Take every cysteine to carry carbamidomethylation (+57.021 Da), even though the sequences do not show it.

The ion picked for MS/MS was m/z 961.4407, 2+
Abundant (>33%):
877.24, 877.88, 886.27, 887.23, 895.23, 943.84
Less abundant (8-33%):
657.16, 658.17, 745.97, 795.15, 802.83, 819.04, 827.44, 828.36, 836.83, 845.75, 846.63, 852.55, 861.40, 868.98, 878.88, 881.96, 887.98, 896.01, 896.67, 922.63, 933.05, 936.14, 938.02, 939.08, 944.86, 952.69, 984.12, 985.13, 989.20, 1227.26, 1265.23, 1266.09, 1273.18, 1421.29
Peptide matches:
1) TVGTAARPTESSDTNDSVN (90%)
Mods: none | Molecular formula: C75H124N24O35 | Calculated mass: 1920.8661 Da | Precursor mass error: +0.4 ppm | Intensity explained: 26% | Precursor neutral mass: 1920.867 Da | Order taken from the database: T1-V2, G3-A6, P8-E10, S11-S17
Annotated peaks:
- 895.23: b18²⁺
- 657.16: b7
- 845.75: b17²⁺
- 861.40: y17²⁺
- 658.17: b7 13C
- 1265.23: y12
- 938.02: y9
- 1421.29: y13
- 984.12: b10

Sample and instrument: Untargeted LC-MS runs of samples labelled Opuntia (prickly pear cactus), in two groups coded E and EndoR that were acquired on different occasions. Enzymatic digestion was performed using trypsin. Fragmented using CID. MS2 resolution: low (0.5 m/z tolerance).